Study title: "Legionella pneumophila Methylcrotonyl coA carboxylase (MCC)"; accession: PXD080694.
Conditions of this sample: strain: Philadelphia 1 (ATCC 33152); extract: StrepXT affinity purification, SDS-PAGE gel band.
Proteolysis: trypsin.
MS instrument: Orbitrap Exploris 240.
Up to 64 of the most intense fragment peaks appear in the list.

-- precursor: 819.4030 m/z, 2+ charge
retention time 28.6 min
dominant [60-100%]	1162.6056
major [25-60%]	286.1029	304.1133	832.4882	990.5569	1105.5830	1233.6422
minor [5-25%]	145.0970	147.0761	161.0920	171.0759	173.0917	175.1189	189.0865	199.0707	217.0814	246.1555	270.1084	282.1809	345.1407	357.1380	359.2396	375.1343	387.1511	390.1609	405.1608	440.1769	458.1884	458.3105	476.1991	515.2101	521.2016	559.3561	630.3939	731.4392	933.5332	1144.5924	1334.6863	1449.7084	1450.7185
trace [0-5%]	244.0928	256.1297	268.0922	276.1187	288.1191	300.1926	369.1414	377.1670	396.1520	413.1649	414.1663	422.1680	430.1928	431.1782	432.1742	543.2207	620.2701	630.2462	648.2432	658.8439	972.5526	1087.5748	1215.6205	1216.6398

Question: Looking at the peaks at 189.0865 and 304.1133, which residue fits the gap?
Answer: A difference of 115.0268 is observed; it matches aspartate (D), residue mass 115.0269.

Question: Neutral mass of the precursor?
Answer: The expression (m/z − 1.00728) × 2 evaluates to 1636.791 Da.

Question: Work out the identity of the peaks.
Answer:
- 175.1189: y1+ +R
- 246.1555: y2+ +A
- 359.2396: y3+ +L
- 458.3105: y4+ +V
- 559.3561: y5+ +T
- 630.3939: y6+ +A
- 731.4392: y7+ +T
- 832.4882: y8+ +T
- 933.5332: y9+ +T
- 990.5569: y10+ +G
- 1105.5830: y11+ +D
- 1162.6056: y12+ +G
- 1233.6422: y13+ +A
- 1334.6863: y14+ +T
- 1449.7084: y15+ +D
- 189.0865: b2+ +TS
- 304.1133: b3+ +D
- 405.1608: b4+ +T
- 476.1991: b5+ +A
- 648.2432: b7+ +GD
- 972.5526: y10-H2O+
- 1087.5748: y11-H2O+
- 1144.5924: y12-H2O+
- 1215.6205: y13-H2O+
- 658.8439: y14-H2O++
- 171.0759: b2-H2O+
- 286.1029: b3-H2O+
- 387.1511: b4-H2O+
- 458.1884: b5-H2O+
- 515.2101: b6-H2O+
- 161.0920: a2+
- 276.1187: a3+
- 377.1670: a4+
- 145.0970: internal TA-CO
- 173.0917: internal TA
- 199.0707: internal DT-H2O
- 217.0814: internal DT
- 244.0928: internal AGD
- 270.1084: internal DTA-H2O
- 288.1191: internal DTA
- 345.1407: internal DTAG
- 1450.7185: y15+ M+1

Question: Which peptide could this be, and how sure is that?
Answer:
  TSDTAGDGTTTATVLAR - high

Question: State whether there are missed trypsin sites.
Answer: None were missed.

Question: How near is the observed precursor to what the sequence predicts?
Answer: The m/z should be 819.4025 in theory, so the error is +0.6 ppm.